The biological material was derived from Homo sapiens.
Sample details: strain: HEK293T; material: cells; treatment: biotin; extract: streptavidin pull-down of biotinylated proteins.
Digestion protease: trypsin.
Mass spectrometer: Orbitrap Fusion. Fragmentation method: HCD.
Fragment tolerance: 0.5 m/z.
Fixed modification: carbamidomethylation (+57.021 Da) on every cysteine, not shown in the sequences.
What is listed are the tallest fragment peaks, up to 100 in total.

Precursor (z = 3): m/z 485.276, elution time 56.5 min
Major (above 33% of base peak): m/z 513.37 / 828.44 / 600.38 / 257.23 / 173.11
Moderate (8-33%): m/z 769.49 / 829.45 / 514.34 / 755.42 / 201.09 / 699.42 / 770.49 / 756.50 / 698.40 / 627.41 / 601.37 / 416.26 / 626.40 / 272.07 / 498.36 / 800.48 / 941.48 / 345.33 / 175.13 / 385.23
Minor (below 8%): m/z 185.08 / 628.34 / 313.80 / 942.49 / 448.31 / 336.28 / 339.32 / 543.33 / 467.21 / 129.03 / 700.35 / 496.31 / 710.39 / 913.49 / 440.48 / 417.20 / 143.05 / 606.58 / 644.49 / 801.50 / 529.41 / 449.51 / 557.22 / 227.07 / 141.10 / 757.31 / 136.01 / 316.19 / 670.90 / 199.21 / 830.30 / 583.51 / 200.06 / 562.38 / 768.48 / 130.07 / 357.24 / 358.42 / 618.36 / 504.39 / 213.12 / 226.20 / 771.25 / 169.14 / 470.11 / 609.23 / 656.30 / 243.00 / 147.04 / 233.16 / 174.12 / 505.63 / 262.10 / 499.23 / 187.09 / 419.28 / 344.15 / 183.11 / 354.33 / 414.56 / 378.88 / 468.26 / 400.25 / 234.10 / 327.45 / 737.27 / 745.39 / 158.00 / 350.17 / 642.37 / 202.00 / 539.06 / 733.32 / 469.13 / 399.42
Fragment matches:
  175.13 y1
  385.23 y3
  513.37 y4
  626.40 y5
  185.08 b2
  627.41 b6
  828.44 b8
  257.23 y4^2+ or b5^2+
  941.48 b9 or y8
  514.34 y4 isotope
  628.34 b6 isotope
  829.45 b8 isotope
Top candidate: SPTQVNNSIKPLR
Certainty: very high
Modifications: none; Formula: C62H108N20O20; Theoretical neutral mass: 1452.8049 Da; Intensity explained: 38%; Bonds covered: 6 of 12; Source protein: PCNA-interacting partner (PARPBP, Q9NWS1); Protein's organism: Homo sapiens; Residues whose order the peaks leave open: S1-P2, T3-N6, N7-S8, P11-L12